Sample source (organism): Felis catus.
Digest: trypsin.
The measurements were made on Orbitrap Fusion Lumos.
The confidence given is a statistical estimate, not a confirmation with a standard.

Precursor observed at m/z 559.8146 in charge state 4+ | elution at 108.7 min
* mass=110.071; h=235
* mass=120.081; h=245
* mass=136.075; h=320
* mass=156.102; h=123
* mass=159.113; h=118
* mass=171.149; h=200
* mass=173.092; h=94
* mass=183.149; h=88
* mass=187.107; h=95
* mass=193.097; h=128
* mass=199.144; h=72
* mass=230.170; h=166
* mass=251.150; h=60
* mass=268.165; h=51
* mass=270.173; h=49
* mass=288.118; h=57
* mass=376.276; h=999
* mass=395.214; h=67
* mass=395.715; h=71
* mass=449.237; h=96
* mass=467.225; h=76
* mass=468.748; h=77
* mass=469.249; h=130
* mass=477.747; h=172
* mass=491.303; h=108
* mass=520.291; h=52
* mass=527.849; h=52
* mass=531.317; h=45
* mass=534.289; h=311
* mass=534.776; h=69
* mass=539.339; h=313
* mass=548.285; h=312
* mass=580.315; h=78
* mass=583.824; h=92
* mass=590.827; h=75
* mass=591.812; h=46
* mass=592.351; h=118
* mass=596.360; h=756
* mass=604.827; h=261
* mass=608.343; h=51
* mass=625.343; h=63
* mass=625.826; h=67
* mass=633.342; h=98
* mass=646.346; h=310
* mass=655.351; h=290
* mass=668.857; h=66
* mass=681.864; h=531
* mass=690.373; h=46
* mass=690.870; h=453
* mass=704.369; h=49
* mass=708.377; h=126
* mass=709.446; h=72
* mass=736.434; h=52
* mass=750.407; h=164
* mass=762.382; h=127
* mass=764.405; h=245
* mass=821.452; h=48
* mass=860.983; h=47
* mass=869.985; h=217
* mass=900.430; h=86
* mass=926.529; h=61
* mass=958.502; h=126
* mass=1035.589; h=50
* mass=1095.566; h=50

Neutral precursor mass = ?
Neutral mass: 2235.229 Da; formula: (m/z − 1.00728) × 4.

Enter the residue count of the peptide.
Length: 16 residues.

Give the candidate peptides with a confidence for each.
DDSSK(+229.16)PVHLTAFLGYK(+229.16) [firm, 99%]

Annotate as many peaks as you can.
110.07 immonium H; 120.08 immonium F; 136.08 immonium Y; 173.09 TA internal; 230.17 cleaved tag; 251.15 HL internal; 270.17 y2++; 376.28 y1; 539.34 y2; 548.29 b8++; 596.36 y3; 604.83 b9++; 646.35 b10-H2O++; 655.35 b10++; 681.86 b11-H2O++; 690.87 b11++; 709.45 y4; 762.38 b5; 764.41 b12++; 958.50 b7; 1095.57 b8

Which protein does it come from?
Large ribosomal subunit protein uL3 (RPL3, A0ABI7YCV3), residues 52 to 67.

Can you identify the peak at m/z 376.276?
m/z 376.276 corresponds to y1, i.e. the last residue (K), charge 1+.

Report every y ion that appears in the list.
y1, y2, y3 and y4.